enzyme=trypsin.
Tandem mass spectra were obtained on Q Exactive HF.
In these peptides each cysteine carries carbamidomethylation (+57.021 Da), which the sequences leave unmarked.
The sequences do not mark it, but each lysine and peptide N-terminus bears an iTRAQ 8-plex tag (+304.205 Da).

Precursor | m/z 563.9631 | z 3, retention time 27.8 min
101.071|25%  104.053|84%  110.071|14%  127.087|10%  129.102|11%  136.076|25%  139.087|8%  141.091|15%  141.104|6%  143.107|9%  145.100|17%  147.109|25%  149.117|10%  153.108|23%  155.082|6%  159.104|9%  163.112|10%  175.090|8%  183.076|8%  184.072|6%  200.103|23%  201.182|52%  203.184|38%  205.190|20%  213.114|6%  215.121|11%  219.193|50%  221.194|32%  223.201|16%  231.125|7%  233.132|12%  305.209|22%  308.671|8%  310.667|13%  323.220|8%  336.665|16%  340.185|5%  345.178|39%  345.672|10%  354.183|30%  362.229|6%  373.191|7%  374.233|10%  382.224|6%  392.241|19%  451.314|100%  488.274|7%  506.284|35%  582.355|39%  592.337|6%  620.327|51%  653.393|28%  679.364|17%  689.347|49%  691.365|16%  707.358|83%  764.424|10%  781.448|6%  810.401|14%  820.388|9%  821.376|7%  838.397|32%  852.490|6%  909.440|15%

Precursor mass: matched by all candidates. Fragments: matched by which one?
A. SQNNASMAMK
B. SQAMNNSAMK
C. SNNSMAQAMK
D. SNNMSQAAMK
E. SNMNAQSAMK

C, which is SNNSMAQAMK. b and y ions that find a matching peak: 4 for A, 4 for B, 11 for C, 8 for D and 5 for E.

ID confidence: 0.99
Peak identities:
101.07 imm. Q
104.05 imm. M
200.10 internal AQ
305.21 whole tag
392.24 b1
451.31 y1
488.27 b2-H2O
506.28 b2
582.36 y2
592.34 a3
620.33 b3
653.39 y3
679.36 a4
689.35 b4-H2O
707.36 b4
764.42 y4-NH3
781.45 y4
810.40 a5
820.39 b5-H2O
821.38 b5-NH3
838.40 b5
852.49 y5
909.44 b6